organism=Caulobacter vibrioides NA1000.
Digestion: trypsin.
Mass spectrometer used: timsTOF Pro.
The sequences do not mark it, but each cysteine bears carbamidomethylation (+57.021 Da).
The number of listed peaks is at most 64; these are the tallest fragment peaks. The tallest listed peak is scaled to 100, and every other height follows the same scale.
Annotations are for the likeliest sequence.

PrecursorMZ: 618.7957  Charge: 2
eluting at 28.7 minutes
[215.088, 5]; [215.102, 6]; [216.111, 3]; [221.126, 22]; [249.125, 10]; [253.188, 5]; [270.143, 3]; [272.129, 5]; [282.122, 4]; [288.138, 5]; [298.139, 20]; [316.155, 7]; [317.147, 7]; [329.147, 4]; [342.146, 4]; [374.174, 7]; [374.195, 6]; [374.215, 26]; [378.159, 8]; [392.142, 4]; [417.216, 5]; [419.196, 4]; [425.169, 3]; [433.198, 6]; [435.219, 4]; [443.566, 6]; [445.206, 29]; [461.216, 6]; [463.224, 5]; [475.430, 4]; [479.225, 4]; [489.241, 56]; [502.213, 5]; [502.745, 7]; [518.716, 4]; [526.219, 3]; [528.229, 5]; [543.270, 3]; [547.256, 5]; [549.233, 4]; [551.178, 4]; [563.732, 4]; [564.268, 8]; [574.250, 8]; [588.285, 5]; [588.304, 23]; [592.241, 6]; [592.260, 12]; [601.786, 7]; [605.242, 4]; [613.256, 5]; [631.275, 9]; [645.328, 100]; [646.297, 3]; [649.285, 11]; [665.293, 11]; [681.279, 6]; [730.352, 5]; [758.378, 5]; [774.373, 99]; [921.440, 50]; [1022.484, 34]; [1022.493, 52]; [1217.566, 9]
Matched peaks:
- y7, 645.328
- y8, 774.373
- y5, 489.241
- y10, 1022.493
- y9, 921.440
- b4-18, 445.206
- y4, 374.215
- y6, 588.304
- b3-18, 298.139
- b5, 592.260
- b6, 649.285
- int. TF, 249.125
- b6-18, 631.275
- b5-18, 574.250
- a5, 564.268
- b3, 316.155
- y10-18(2+), 502.745
- b2, 215.102
- y9(2+), 461.216
- b4, 463.224
- b7-18, 730.352
- int. GVDG, 329.147
Candidates, best first:
- DVTFEGVDGAAR (prob. 99%)
Calculated monoisotopic mass: 1235.5782 Da
Precursor error: -1.1 ppm
Bond coverage: 7 of 11
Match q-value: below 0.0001
Protein match: 4-deoxy-L-threo-5-hexosulose-uronate ketol-isomerase (kduI, B8H5V5)
Taxon: Caulobacter vibrioides
Neutral mass: 1235.577 Da
Order not shown by the fragments: D1-V2, G9-R12